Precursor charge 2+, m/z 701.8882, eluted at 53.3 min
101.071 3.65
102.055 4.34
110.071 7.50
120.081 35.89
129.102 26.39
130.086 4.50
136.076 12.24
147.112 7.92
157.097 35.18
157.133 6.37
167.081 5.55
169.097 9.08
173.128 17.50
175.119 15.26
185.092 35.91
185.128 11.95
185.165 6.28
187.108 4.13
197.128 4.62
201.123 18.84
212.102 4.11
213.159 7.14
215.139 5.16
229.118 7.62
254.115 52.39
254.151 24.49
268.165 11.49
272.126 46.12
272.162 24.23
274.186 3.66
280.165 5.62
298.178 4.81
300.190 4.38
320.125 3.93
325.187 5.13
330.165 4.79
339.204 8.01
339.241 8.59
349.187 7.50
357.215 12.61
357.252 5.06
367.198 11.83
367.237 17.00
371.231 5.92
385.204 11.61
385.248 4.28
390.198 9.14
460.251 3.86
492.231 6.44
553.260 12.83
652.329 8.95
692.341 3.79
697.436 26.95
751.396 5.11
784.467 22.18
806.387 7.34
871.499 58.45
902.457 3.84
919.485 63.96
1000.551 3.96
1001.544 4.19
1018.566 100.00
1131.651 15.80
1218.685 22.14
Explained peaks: 175.119 = y1; 274.186 = y2; 697.436 = y6; 784.467 = y7; 871.499 = y8; 1018.566 = y9; 1131.651 = y10; 1218.685 = y11; 185.092 = b2; 272.126 = b3; 385.204 = b4; 1000.551 = y9-18; 1001.544 = y9-17; 167.081 = b2-18; 254.115 = b3-18; 367.198 = b4-18; 157.097 = a2; 357.215 = a4; 173.128 = internal-SI-28; 185.165 = internal-LV-28; 201.123 = internal-SI; 212.102 = internal-PN; 213.159 = internal-LV; 280.165 = internal-PSI-18; 298.178 = internal-PSI; 325.187 = internal-PNL; 120.081 = imm F
Best hit: SPSIFSSPNLVVR (0.99)
Elemental formula: C63H103N17O19
Error: +0.2 ppm
Explained intensity: 61%
Bond coverage: 8 of 12
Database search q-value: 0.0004
Order not fixed by the main ion series: S1-P2, P8-V11

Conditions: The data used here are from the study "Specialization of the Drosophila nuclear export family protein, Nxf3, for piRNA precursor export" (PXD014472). Origin (species): Drosophila melanogaster. Conditions of this sample: strain: w1118; material: ovary; genotype: wild type (control); time: 3-5 days old; treatment: Nxf3 immunoprecipitation; extract: anti-Nxf3 immunoprecipitate, on-bead trypsin digest. The protease used was trypsin. The peptide ions were fragmented by HCD; the mass spectrometer was Q Exactive HF.